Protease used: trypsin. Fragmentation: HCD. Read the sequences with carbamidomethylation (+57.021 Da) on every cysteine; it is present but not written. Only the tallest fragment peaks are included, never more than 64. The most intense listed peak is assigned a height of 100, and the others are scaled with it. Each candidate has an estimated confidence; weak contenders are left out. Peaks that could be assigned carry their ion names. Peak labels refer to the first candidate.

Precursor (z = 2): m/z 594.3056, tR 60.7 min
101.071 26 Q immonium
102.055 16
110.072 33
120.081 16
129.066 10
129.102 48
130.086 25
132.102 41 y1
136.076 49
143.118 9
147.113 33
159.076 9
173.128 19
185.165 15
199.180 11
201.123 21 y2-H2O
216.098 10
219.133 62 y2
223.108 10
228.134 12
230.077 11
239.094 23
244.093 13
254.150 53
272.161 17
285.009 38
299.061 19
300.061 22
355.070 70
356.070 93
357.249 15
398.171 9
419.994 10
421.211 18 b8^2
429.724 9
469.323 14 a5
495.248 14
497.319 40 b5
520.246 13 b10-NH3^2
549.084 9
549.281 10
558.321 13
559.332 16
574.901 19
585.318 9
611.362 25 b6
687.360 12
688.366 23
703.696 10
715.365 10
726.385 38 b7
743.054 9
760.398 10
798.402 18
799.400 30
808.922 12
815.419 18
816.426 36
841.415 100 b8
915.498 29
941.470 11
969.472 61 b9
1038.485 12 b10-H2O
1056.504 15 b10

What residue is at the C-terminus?
Residue: leucine or isoleucine (L/I).

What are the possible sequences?
GGRIINDDQSL (0.99)

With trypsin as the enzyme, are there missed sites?
Yes: after R3 (1 in all).